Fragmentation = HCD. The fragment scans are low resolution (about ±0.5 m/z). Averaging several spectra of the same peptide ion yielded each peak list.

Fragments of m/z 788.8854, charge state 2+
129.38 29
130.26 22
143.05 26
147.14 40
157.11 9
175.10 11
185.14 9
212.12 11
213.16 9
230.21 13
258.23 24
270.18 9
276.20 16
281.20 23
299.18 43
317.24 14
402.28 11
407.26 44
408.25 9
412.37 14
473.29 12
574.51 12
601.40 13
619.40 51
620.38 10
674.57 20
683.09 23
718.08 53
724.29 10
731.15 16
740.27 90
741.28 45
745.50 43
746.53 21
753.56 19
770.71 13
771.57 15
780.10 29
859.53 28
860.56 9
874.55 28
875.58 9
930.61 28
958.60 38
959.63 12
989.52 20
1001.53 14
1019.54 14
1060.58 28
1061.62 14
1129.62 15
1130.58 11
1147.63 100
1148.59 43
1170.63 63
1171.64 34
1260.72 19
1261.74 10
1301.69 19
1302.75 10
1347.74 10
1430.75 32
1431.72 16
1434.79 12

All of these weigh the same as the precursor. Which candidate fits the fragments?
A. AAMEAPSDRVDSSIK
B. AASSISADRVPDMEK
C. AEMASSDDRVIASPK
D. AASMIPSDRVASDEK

The answer is B, AASSISADRVPDMEK. Ion types: b and y; matched: 7 for A, 23 for B, 5 for C and 12 for D.

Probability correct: 99%
Ions assigned:
147.14: y1
276.20: y2
407.26: y3
619.40: y5
874.55: y7
989.52: y8
1060.58: y9
1147.63: y10
574.51: y10^2
1260.72: y11
1347.74: y12
674.57: y12^2
1434.79: y13
718.08: y13^2
753.56: y14^2
143.05: b2
230.21: b3
317.24: b4
859.53: b9
958.60: b10
1170.63: b12
1301.69: b13
1430.75: b14
258.23: y2-18
601.40: y5-18
1129.62: y10-18
212.12: b3-18
299.18: b4-18
412.37: b5-18
402.28: a5
930.61: a10
780.10: precursor-18^2
408.25: y3+i
620.38: y5+i
860.56: b9+i
875.58: y7+i
959.63: b10+i
1061.62: y9+i
1148.59: y10+i
1171.64: b12+i
1261.74: y11+i
1302.75: b13+i
1431.72: b14+i